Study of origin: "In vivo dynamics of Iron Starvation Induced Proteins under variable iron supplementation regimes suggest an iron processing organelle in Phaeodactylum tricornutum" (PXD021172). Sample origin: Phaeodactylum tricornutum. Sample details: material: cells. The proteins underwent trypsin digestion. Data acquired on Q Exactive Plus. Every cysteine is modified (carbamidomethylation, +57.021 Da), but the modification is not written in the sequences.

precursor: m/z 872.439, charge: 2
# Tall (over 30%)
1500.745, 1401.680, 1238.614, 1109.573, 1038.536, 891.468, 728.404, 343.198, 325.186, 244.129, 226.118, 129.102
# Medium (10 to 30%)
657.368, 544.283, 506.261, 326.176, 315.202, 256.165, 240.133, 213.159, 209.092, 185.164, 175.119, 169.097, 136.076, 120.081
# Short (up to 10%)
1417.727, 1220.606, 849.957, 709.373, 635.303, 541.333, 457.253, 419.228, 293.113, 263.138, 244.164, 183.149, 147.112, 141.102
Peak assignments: immonium F = 120.081 | immonium Y = 136.076 | PA-CO internal = 141.102 | PA internal = 169.097 | y1 = 175.119 | b2-H2O = 226.118 | b2 = 244.129 | VY internal = 263.138 | YE internal = 293.113 | a3 = 315.202 | b3-H2O = 325.186 | b3 = 343.198 | y4 = 457.253 | b4 = 506.261 | y5 = 544.283 | b5 = 635.303 | y6 = 657.368 | y7 = 728.404 | y8 = 891.468 | y9 = 1038.536 | y10 = 1109.573 | y11-H2O = 1220.606 | y11 = 1238.614 | b12 = 1401.680 | y13 = 1500.745
Rank 1: DKVYEAFYALSNPAR, probability 99%
Mods: none; Calculated monoisotopic mass: 1742.8628 Da; Explained intensity: 78%; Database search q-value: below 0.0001